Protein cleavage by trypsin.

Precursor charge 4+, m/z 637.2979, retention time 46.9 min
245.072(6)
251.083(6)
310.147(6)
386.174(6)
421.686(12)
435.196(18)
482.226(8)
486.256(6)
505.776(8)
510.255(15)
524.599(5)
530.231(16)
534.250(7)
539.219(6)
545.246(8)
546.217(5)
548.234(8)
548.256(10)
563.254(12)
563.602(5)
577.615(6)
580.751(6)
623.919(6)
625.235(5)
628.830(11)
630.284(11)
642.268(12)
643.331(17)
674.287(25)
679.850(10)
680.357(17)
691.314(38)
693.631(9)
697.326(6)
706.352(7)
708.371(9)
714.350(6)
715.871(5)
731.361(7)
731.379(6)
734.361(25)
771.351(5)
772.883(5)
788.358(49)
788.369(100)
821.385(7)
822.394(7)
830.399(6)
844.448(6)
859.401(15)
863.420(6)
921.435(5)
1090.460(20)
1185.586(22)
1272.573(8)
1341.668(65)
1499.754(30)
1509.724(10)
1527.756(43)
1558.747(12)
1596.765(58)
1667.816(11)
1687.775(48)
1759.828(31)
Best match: KIEDISGFTHGVGWC(+57.02)APQQGAC(+57.02)K
ID confidence: 90%
Modified residues: carbamidomethylation on C15 and carbamidomethylation on C22
Bond coverage: 9 of 22
Precursor neutral mass: 2545.162 Da
Fragment assignments: y7-17^2 = 386.174, y8-17^2 = 421.686, y4 = 435.196, b4 = 486.256, y5 = 563.254, y6-17 = 674.287, y6 = 691.314, y7-17 = 771.351, y7 = 788.369, y8 = 859.401, b11 = 1185.586, b13 = 1341.668, a14 = 1499.754, b14-18 = 1509.724, b14 = 1527.756, b15 = 1687.775